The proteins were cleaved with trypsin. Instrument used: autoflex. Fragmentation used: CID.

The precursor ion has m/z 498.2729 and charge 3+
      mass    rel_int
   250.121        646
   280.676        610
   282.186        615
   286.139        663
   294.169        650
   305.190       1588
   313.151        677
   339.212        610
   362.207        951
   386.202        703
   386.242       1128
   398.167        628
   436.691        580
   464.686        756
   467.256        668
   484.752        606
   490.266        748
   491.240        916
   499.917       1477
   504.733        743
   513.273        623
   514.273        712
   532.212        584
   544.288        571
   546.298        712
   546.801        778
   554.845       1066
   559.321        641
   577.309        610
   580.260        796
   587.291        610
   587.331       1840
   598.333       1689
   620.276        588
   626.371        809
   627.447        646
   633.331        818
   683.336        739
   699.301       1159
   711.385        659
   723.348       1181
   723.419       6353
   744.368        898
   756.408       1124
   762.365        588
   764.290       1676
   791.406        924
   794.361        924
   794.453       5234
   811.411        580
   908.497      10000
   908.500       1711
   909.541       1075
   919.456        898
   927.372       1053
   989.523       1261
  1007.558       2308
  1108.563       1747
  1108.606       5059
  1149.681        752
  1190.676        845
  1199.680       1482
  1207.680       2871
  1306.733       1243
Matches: {"ADVVTVNAPLHAGTK": "firm, 99%"}
Modified residues: none
Monoisotopic mass: 1491.8045 Da
Share of listed intensity explained: 48%
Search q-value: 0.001
Stretches of unproven order: H11-K15
Peak labels:
513.273: y5
626.371: y6 +L
723.419: y7 +P
362.207: y7(2+)
794.453: y8 +A
908.497: y9 +N
1007.558: y10 +V
1108.606: y11 +T
1207.680: y12 +V
1306.733: y13 +V
711.385: y14(2+) +D
286.139: b3 +ADV
546.298: y11-17(2+)
1190.676: y12-17
386.202: int. TVNA
577.309: int. PLHAGT
546.801: y11-17(2+)+i